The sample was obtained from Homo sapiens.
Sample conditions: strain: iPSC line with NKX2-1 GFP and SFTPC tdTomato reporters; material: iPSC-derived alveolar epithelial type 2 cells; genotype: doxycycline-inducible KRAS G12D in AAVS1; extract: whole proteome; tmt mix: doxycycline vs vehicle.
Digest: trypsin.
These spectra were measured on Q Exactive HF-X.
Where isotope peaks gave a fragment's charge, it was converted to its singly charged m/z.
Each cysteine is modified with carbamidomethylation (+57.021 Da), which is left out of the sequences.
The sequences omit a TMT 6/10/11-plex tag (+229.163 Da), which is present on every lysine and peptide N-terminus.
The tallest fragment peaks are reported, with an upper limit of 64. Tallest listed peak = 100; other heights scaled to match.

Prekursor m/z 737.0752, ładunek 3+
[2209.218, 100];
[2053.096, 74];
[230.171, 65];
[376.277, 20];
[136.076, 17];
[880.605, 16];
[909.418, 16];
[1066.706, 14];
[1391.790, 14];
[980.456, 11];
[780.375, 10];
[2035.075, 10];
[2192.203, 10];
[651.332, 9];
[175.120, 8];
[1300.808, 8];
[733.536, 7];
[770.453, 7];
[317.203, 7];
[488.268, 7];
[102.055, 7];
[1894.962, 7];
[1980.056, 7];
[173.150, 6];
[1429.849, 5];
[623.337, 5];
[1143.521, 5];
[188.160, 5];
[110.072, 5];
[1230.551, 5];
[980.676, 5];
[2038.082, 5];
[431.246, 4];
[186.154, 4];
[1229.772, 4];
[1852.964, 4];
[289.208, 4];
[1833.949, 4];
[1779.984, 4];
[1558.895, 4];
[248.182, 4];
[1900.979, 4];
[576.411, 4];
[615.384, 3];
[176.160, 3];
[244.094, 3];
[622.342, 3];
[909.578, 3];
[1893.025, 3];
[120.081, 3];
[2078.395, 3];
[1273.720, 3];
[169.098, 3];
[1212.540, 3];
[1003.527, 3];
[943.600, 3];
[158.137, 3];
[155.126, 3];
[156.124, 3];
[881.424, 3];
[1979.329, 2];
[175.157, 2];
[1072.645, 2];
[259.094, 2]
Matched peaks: 102.06 (Imm-E); 120.08 (Imm-F); 136.08 (Imm-Y); 230.17 (cleaved tag); 289.21 (a1+); 317.20 (b1+); 376.28 (y1+); 431.25 (b2+); 488.27 (b3+); 615.38 (y6++); 623.34 (a4+); 651.33 (b4+); 733.54 (y2+); 780.38 (b5+); 880.61 (y3+); 881.42 (a6+); 909.42 (b6+); 980.46 (b7+); 1066.71 (y5+); 1143.52 (b8+); 1212.54 (b9-H2O+); 1229.77 (y6+); 1230.55 (b9+); 1300.81 (y7+); 1429.85 (y8+); 1558.90 (y9+); 1833.95 (b12+); 1893.03 (y12+); 2209.22 (precursor+)
Interpretation: SNGYEEAYSVFKK
P(correct): 99%
Mods: only the fixed ones | Chemical formula: C93[13C]12H160N19[15N]3O29 | Explained intensity: 62% | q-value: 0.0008 | Protein's organism: Homo sapiens | Measured neutral mass: 2208.204 Da